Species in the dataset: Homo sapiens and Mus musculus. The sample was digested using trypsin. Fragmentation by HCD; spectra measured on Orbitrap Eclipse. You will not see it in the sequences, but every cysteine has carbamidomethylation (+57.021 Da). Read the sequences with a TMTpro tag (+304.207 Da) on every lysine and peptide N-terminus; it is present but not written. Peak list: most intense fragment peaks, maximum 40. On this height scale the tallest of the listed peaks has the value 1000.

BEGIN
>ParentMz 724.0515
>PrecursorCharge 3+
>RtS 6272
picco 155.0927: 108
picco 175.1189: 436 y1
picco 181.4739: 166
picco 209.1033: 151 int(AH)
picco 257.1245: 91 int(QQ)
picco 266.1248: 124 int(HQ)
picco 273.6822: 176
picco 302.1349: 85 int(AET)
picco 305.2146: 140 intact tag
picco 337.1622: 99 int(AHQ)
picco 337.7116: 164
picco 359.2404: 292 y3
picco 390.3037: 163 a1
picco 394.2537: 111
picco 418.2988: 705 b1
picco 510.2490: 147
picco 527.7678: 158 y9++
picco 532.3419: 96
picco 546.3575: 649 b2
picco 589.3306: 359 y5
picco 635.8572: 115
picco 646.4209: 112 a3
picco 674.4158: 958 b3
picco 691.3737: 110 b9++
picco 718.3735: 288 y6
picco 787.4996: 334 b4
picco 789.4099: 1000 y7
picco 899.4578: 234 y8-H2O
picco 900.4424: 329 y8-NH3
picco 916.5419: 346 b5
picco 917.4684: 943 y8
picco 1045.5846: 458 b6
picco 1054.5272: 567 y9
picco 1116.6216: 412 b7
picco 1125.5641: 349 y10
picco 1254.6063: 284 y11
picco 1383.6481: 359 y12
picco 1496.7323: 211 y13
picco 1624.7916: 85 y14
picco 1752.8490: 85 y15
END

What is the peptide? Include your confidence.
* IQQLEEAHQAETEALR [99%]

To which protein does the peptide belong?
Nuclear mitotic apparatus protein 1 (Numa1, E9Q7G0, Mus musculus), residues 765 to 780.

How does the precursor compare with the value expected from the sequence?
The computed m/z is 724.0523; the error is therefore -1.1 ppm.

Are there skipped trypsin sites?
None.

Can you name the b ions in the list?
b1, b2, b3, b4, b5, b6, b7 and b9.